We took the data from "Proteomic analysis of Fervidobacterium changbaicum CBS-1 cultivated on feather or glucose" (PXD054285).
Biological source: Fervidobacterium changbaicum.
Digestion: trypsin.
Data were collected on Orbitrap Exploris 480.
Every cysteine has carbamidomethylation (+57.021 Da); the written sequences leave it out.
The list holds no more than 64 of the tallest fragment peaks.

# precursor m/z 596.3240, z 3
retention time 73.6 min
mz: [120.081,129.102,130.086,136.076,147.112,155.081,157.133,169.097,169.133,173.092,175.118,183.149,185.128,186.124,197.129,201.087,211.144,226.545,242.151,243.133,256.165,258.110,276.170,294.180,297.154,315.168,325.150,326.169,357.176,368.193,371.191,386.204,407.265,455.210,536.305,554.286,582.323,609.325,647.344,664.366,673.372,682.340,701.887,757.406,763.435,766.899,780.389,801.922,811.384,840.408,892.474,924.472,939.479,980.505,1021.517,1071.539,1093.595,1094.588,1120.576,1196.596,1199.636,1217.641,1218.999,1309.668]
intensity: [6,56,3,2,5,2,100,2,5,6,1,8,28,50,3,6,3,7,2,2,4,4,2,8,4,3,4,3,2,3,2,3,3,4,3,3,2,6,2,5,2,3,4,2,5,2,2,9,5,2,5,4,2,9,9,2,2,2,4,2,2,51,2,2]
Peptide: AIAEGKPVEEVQELFK - almost certain
PTMs: none | Molecular formula: C81H131N19O26 | Calculated mass: 1785.9513 Da | Bond coverage: 14 of 15 | From protein: Small ribosomal subunit protein bS20 (rpsT, A0ABX5QPP4) | Measured neutral mass: 1785.950 Da | Residues the ladder does not order: A1-I2
Matched peaks: 120.081 [immonium F], 129.102 [y1-H2O], 130.086 [y1-NH3], 147.112 [y1], 157.133 [a2], 169.133 [internal PV-CO], 173.092 [internal AE-CO], 185.128 [b2], 186.124 [internal GK], 197.129 [internal PV], 201.087 [internal AE], 243.133 [internal EL], 256.165 [b3], 258.110 [internal QE], 276.170 [y2-H2O], 294.180 [y2], 297.154 [internal EGK-H2O], 315.168 [internal EGK], 326.169 [internal PVE], 357.176 [internal EVQ], 371.191 [internal QEL], 386.204 [internal AEGK], 407.265 [y3], 455.210 [internal PVEE], 536.305 [y4], 609.325 [y10²⁺], 647.344 [y5-NH3], 664.366 [y5], 673.372 [y11²⁺], 682.340 [b13-NH3²⁺], 701.887 [y12²⁺], 763.435 [y6], 801.922 [y14²⁺], 892.474 [y7], 1021.517 [y8], 1120.576 [y9], 1199.636 [y10-H2O], 1217.641 [y10]